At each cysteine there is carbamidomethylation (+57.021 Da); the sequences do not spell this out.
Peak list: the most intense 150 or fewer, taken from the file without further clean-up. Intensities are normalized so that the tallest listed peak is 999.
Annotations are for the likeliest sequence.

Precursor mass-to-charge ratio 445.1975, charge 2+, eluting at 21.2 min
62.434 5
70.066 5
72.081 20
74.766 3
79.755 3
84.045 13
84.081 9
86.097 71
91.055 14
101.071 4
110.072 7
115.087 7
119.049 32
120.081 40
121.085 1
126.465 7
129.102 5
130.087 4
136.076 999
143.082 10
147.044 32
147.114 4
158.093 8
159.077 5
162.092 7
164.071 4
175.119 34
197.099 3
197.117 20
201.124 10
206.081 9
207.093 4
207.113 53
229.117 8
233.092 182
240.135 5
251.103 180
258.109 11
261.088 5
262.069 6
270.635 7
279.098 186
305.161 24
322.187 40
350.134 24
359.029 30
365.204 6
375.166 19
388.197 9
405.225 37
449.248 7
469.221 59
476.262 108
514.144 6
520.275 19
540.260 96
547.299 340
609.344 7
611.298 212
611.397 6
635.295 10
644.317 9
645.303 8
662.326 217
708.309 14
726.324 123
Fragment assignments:
int. AA-28: 115.087
F immonium: 120.081
F immonium isotope: 121.085
Y immonium: 136.076
int. AA: 143.082
y1-17: 158.093
y1: 175.119
a2: 251.103
int. DAA: 258.109
b2-18: 261.088
y4^2: 270.635
b2: 279.098
y2-17: 305.161
y2: 322.187
b3: 350.134
y3-64: 405.225
y3: 469.221
y4-64: 476.262
y4: 540.260
y5-64: 547.299
y5: 611.298
y6-64: 662.326
y6-18: 708.309
y6: 726.324
First choice: YDAAM(+15.99)FR (very strong, 99%)
Modified residues: oxidation on M5 | Molecular formula: C39H56N10O12S | Calculated mass: 888.3800 Da | Bond coverage: 6 of 6 | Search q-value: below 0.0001 | Source protein: D-arabinitol 2-dehydrogenase (SMACR_06320, A0A8S8ZYX7) | Location: 214-220 | Taxon: Sordaria macrospora | Precursor neutral mass: 888.380 Da | Stretches of unproven order: none

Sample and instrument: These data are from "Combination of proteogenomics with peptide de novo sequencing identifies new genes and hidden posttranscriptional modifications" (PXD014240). Material from Sordaria macrospora was analysed. For digestion, trypsin was used.